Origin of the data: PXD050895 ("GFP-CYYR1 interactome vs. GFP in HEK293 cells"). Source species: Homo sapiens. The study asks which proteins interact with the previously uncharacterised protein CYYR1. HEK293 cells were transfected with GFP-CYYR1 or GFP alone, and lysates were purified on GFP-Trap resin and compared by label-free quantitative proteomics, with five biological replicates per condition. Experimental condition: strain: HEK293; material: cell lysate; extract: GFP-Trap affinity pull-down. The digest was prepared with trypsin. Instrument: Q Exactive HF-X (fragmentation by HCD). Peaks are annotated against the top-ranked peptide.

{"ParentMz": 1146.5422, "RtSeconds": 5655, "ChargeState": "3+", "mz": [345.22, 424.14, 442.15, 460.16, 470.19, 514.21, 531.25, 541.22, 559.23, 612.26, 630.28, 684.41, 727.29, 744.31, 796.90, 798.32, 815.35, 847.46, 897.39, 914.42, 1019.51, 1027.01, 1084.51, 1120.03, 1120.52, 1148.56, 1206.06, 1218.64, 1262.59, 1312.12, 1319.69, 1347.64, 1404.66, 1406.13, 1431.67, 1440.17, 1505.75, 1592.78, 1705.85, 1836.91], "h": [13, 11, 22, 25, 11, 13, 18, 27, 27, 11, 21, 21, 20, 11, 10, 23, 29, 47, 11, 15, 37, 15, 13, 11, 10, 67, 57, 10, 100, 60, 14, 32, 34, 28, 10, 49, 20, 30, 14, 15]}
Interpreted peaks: [(345.22, "y3"), (442.15, "b5-H2O"), (460.16, "b5"), (541.22, "b6-H2O"), (559.23, "b6"), (612.26, "b7-H2O"), (630.28, "b7"), (684.41, "y6"), (727.29, "b8-NH3"), (744.31, "b8"), (796.90, "y15++"), (798.32, "b9-NH3"), (815.35, "b9"), (847.46, "y7"), (897.39, "b10-NH3"), (914.42, "b10"), (1019.51, "y9"), (1027.01, "y19++"), (1084.51, "y20++"), (1120.03, "y21++"), (1148.56, "y22++"), (1206.06, "y23++"), (1218.64, "y11"), (1262.59, "y24++"), (1312.12, "y25++"), (1319.69, "y12"), (1347.64, "y26++"), (1404.66, "y27++"), (1431.67, "y28-NH3++"), (1440.17, "y28++"), (1505.75, "y14"), (1592.78, "y15"), (1705.85, "y16"), (1836.91, "y17")]
ID: AEGSDVANAVLDGADCIMLSGETAKGDYPLEAVR [99%]
Molecular formula: C144H233N39O54S2; Precursor error: -2.3 ppm; Explained intensity: 91%; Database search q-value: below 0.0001; Measured neutral mass: 3436.605 Da; Order taken from the database: A1-D5, C16-I17, G21-E22, A24-K25, G26-D27, P29-E31, A32-R34